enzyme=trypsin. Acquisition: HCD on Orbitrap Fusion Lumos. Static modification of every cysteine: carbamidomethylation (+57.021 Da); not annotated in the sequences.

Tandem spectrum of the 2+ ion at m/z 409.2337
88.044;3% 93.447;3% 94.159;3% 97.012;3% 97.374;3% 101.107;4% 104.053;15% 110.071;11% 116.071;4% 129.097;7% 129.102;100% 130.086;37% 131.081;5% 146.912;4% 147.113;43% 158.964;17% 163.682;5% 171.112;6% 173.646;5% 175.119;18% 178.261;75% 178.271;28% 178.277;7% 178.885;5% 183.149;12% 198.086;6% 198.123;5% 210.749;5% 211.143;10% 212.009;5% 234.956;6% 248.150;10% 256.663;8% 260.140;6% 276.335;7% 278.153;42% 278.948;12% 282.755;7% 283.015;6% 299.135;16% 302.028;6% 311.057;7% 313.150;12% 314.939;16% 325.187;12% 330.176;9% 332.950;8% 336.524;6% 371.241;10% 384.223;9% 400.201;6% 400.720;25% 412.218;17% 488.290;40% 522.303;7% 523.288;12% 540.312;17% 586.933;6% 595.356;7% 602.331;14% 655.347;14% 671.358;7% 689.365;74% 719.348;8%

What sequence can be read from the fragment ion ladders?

With m/z 409.2337 and charge 2+, the precursor has a neutral mass of 816.453 Da.

y ions read from the C-terminal end; the starting point is water plus a proton (19.018):
y1 147.113: +128.095 = K
y2 278.153: +131.040 = M
y4 488.290: +210.137 = tentatively L/I + P, order unknown
y5 602.331: +114.041 = N
y6 689.365: +87.034 = S
Subtract the last y ion from the whole peptide (MH+): 128.10 = K

Beginning at a proton (1.007), read the b ions from the N-terminus:
b? 330.176: +329.169 = an unresolved gap
b? 540.312: +210.136 = tentatively L/I + P, order unknown
b? 671.358: +131.046 = M
Subtract the last b ion from the whole peptide (MH+, less water): 128.09 = K

These steps get as far as KSN[210.136]MK, leaving the gaps open.

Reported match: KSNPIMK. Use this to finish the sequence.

PI weighs 210.137, for the gap of 210.136.
The peptide's calculated mass is 816.453 Da.

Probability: 99%
Peak identities:
y1	147.113
y2	278.153
y4	488.290
y5	602.331
y6	689.365
b3	330.176
b5	540.312
b6	671.358
y1-H2O	129.102
y1-NH3	130.086
y2-H2O	260.140
b2-H2O	198.123
b3-NH3	313.150
b5-H2O	522.303
b5-NH3	523.288
a1	101.107
precursor-NH3^2+	400.720
SNP internal	299.135
NPI internal	325.187
SNPI internal	412.218
immonium M	104.053